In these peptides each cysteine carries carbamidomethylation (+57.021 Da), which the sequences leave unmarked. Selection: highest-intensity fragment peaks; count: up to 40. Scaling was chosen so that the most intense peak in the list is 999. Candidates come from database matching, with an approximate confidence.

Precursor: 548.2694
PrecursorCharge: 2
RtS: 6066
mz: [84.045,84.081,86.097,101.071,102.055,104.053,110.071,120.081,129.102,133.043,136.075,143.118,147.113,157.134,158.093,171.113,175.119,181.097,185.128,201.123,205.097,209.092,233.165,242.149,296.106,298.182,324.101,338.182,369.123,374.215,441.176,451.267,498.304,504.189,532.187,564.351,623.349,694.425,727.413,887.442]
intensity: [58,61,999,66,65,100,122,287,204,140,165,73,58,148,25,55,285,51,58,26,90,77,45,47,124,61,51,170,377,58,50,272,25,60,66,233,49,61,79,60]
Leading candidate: [Gln->pyro-Glu]-QPCYILYR
Reliability: 0.99
Competing matches: n/a
Mods: cyclisation to pyroglutamate on the N-terminus; Mass error: +2.1 ppm; Intensity explained: 66%; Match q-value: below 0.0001; Protein match: ADF-H domain-containing protein (NEMVEDRAFT_v1g181605, A7RT59); Taxon: Nematostella vectensis; Stretches of unproven order: Q1-P2
Fragment annotation: y_1+ at 175.119; y_2+ at 338.182; y_3+ at 451.267; y_4+ at 564.351; y_5+ at 727.413; y_6+ at 887.442; b_2+ at 209.092; b_3+ at 369.123; b_4+ at 532.187; y_1-NH3+ at 158.093; a_1+ at 84.045; a_2+ at 181.097; a_4+ at 504.189; internal CY-CO at 296.106; internal CY at 324.101; imm. L/I at 86.097; imm. Q at 101.071; imm. C(cam) at 133.043; imm. Y at 136.075

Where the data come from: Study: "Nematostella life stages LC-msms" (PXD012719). Sample species: Nematostella vectensis. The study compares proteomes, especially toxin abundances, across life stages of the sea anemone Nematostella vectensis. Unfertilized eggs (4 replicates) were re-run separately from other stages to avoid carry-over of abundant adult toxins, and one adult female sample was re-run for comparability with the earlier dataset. Enzyme used for proteolysis: trypsin. Acquisition details: instrument Q Exactive, fragmentation HCD.